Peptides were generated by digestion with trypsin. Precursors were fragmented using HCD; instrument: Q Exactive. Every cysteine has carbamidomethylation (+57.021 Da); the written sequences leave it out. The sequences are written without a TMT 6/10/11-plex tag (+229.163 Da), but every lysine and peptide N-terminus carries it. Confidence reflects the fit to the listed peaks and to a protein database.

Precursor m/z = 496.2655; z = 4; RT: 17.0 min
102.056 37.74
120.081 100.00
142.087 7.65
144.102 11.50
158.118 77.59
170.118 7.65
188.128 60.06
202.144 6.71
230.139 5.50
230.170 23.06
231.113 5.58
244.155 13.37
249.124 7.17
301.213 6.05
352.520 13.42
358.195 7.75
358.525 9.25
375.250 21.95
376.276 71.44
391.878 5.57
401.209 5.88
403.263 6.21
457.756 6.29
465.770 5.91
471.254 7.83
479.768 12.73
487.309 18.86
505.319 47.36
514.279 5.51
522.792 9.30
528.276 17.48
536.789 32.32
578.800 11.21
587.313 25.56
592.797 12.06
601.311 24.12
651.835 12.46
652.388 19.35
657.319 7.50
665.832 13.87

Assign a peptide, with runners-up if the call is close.
1. RRGETENEEFEK 99%

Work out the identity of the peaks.
immonium E: 102.056
immonium F: 120.081
intact tag: 230.170
y2-H2O++: 244.155
b7+++: 358.195
y1+: 376.276
b8+++: 401.209
b6-NH3++: 471.254
b6++: 479.768
y2-H2O+: 487.309
y2+: 505.319
b7-NH3++: 528.276
b7++: 536.789
b8-NH3++: 592.797
b8++: 601.311
y3+: 652.388
b9-NH3++: 657.319
b9++: 665.832

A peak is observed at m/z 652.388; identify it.
You are looking at y3+ at m/z 652.388, which corresponds to the last 3 residues (FEK), charge 1+.

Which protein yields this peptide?
Caldesmon 1 (Cald1, E9QA15), residues 518 to 529.